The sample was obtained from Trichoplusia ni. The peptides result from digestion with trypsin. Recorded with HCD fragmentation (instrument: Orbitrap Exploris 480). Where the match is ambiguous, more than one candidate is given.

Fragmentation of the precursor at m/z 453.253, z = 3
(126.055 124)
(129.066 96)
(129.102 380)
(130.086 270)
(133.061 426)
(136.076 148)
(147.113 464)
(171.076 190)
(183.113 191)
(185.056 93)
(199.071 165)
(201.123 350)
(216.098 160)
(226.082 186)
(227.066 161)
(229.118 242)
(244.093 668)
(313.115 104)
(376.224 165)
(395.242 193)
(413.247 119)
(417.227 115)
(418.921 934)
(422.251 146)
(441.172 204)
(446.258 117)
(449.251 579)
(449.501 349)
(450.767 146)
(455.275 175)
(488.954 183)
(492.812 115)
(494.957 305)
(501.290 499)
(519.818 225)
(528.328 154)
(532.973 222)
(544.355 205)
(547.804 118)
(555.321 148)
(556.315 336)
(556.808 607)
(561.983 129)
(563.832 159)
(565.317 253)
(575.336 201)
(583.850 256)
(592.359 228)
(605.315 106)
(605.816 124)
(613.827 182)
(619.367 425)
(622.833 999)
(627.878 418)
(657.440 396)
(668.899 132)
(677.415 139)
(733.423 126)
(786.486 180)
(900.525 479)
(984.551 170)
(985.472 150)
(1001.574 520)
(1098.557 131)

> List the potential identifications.
IDQTNEIRQIK 99%

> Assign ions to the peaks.
129.102  y(1)-H2O
130.086  y(1)-NH3
147.113  y(1)
201.123  a(2)
229.118  b(2)
450.767  y(7)^2
501.290  y(8)^2
544.355  y(4)
556.315  y(9)-H2O^2
556.808  y(9)-NH3^2
565.317  y(9)^2
613.827  y(10)-H2O^2
622.833  y(10)^2
657.440  y(5)
786.486  y(6)
900.525  y(7)
984.551  y(8)-NH3
1001.574  y(8)
1098.557  b(9)

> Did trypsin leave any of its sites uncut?
After R8; 1 in total.

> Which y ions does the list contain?
y1, y4, y5, y6, y7, y8, y9 and y10.